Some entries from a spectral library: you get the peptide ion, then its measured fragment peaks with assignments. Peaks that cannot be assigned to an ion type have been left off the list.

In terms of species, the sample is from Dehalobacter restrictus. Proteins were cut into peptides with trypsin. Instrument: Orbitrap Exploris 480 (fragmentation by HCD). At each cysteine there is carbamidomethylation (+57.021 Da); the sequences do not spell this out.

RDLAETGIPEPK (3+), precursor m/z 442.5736
129.102=24 [y1-H2O]
130.086=10 [y1-NH3]
141.066=4 [internal TG-H2O]
147.113=20 [y1]
159.076=3 [internal TG]
199.108=8 [internal PE-CO]
226.155=13 [y2-H2O]
227.103=14 [internal PE]
235.635=17 [y4++]
244.166=100 [y2]
272.136=8 [b2]
334.672=13 [b6-H2O++]
355.198=10 [y3-H2O]
357.225=3 [a3]
363.182=7 [b7-H2O++]
385.220=17 [b3]
428.262=9 [a4]
456.257=37 [b4]
470.261=65 [y4]
557.304=11 [a5]
583.345=4 [y5]
585.299=32 [b5]
640.363=10 [y6]
686.348=4 [b6]
715.373=13 [a7]
725.358=21 [b7-H2O]
741.415=6 [y7]
743.368=59 [b7]
838.441=4 [b8-H2O]
Conf.: secure, 99%

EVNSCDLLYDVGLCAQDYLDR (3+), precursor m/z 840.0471
133.043=34 [imm. C(cam)]
136.076=71 [imm. Y]
175.119=45 [y1]
201.124=20 [a2]
229.118=13 [b2]
272.124=14 [internal DVG]
279.098=26 [internal YD]
290.147=15 [y2]
392.182=11 [internal LYD]
403.230=14 [y3]
412.183=12 [b4-H2O]
477.141=10 [internal NSCD]
520.727=9 [y8++]
566.293=46 [y4]
681.320=40 [y5]
687.234=15 [b6-H2O]
704.319=9 [y12-NH3++]
705.250=9 [b6]
792.354=12 [y6-NH3]
800.322=15 [b7-H2O]
801.312=14 [b7-NH3]
809.379=41 [y6]
818.331=21 [b7]
880.415=73 [y7]
913.408=10 [b8-H2O]
914.399=12 [b8-NH3]
931.418=22 [b8]
1023.422=10 [y8-NH3]
1040.446=100 [y8]
1153.529=21 [y9]
1209.510=10 [b10]
1210.551=72 [y10]
1309.618=11 [y11]
1424.647=11 [y12]
Conf.: secure, 99%

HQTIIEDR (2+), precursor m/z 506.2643
110.071=100 [imm. H]
112.087=4 [imm. R-NH3]
158.093=5 [y1-NH3]
175.119=25 [y1]
248.114=3 [b2-H2O]
249.098=11 [b2-NH3]
266.125=18 [b2]
290.147=11 [y2]
419.189=3 [y3]
428.729=3 [y7-H2O++]
497.261=4 [p-H2O++]
497.747=4 [p-NH3++]
532.271=5 [y4]
645.357=8 [y5]
728.395=4 [y6-H2O]
746.404=38 [y6]
856.453=4 [y7-H2O]
857.438=7 [y7-NH3]
874.462=23 [y7]
Conf.: secure, 99%

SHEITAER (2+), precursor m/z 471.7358
110.071=56 [imm. H]
112.087=8 [imm. R-NH3]
158.092=5 [y1-NH3]
175.119=43 [y1]
197.103=23 [a2]
207.088=4 [b2-H2O]
225.098=81 [b2]
267.110=5 [internal HE]
336.130=6 [b3-H2O]
354.141=24 [b3]
428.219=23 [y7++]
476.246=26 [y4]
589.330=51 [y5]
700.361=8 [y6-H2O]
718.373=100 [y6]
Conf.: secure, 99%

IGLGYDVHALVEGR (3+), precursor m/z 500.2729
110.071=76 [imm. H]
136.076=100 [imm. Y]
143.118=38 [a2]
171.113=29 [b2]
175.119=47 [y1]
228.134=39 [internal GLG]
232.141=15 [y2]
391.220=19 [y7++]
573.335=30 [y5]
608.310=18 [y11++]
644.372=43 [y6]
781.431=37 [y7]
Conf.: secure, 99%